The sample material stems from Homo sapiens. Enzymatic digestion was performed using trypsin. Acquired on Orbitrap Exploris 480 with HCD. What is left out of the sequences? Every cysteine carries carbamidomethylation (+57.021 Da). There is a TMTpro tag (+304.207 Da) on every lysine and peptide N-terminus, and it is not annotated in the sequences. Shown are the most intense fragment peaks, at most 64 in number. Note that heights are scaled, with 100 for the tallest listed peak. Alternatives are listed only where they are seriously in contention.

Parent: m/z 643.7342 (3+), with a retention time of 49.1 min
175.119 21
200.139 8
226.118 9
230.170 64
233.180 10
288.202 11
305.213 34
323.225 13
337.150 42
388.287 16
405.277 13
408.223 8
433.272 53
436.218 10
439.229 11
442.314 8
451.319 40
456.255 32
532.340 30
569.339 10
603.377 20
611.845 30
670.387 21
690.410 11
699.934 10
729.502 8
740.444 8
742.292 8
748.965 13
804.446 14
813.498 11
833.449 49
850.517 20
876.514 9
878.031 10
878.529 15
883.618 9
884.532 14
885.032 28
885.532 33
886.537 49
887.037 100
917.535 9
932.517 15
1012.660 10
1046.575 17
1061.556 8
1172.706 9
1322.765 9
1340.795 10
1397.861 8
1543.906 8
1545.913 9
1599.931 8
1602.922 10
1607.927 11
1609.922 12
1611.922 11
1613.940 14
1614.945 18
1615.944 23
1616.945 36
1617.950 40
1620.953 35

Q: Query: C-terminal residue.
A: Lysine [K].

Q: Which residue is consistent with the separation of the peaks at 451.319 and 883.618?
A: The residue mass of lysine (K) with a TMTpro tag is 432.302, which matches the gap of 432.299.

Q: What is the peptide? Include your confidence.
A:
1. QVASNLEKK, probability 99%

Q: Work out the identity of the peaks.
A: [(451.319, "y1"), (883.618, "y2"), (442.314, "y2^2"), (1012.660, "y3"), (1397.861, "y7"), (748.965, "y8^2"), (433.272, "b1"), (532.340, "b2"), (603.377, "b3"), (690.410, "b4"), (804.446, "b5"), (917.535, "b6"), (1046.575, "b7"), (405.277, "a1"), (305.213, "cleaved tag")]

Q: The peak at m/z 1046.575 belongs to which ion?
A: m/z 1046.575 is b7: the first 7 residues (QVASNLE), charge 1+.